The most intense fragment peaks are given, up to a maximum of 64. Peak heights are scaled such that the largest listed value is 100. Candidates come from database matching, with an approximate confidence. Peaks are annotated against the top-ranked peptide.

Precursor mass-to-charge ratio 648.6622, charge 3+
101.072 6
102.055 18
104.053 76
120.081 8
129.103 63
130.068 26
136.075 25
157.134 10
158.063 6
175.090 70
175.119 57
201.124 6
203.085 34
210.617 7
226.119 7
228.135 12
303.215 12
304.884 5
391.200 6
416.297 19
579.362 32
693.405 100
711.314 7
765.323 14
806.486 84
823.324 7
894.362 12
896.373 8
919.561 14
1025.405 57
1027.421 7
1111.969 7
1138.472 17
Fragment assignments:
102.06  imm E
104.05  imm M
120.08  imm F
136.08  imm Y
175.09  a2
175.12  y1
203.09  b2
228.14  int(LN)
303.22  y2
391.20  int(DKF)
416.30  y3
579.36  y4
693.41  y5
765.32  b7
806.49  y6
896.37  b8
919.56  y7
1025.41  b9
Peptide: MAGDKFDMEILNYIKR
Confidence: very high
PTMs: none
Bonds covered: 10 of 15
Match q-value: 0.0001
Protein match: Cell shape-determining protein Mbl (mbl, P39751)
Precursor neutral mass: 1942.965 Da

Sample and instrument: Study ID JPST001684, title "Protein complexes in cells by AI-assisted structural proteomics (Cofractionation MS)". Organism of origin: Bacillus subtilis subsp. subtilis str. 168. Sample details: strain: 168. The digest was prepared with trypsin. Which instrument? Q Exactive.